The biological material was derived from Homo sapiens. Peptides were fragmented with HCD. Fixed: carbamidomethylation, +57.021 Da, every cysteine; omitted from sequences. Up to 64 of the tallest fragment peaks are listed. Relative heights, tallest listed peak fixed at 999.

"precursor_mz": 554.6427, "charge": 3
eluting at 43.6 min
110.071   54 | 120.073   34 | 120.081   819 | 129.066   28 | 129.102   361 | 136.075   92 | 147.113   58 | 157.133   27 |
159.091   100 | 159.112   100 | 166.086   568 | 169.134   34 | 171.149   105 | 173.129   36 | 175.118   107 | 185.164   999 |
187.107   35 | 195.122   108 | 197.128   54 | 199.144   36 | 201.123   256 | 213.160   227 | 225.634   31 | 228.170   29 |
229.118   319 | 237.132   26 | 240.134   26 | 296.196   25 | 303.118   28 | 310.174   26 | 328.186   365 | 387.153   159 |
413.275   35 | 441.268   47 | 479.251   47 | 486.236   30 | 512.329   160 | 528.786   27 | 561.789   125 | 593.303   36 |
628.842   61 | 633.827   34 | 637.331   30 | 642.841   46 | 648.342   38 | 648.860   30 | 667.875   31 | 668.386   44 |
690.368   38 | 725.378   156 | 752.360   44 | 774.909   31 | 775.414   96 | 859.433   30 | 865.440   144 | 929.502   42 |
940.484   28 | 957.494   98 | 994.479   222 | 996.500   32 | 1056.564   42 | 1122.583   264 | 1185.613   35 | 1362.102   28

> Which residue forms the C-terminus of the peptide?
Phenylalanine (F).

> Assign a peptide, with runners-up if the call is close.
IVDLVKELDRDTVF
Assignment confidence: 0.99
Lower-ranked matches: -

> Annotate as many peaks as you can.
185.164: a2
120.081: imm(F)
166.086: y1
328.186: b3
229.118: int. DL
1122.583: y9
201.123: int. TV
213.160: b2
994.479: y8
725.378: y12²⁺
865.440: y7
561.789: y9²⁺
441.268: b4
752.360: y6
690.368: b12-H2O²⁺
173.129: int. TV-CO
413.275: a4
667.875: y11²⁺
774.909: y13²⁺
648.860: b11²⁺
637.331: y5
228.170: int. VK
310.174: b3-H2O

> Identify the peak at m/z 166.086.
The peak at m/z 166.086 belongs to y1, i.e. the last residue (F), charge 1+.

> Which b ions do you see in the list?
b2, b3, b4 and b11.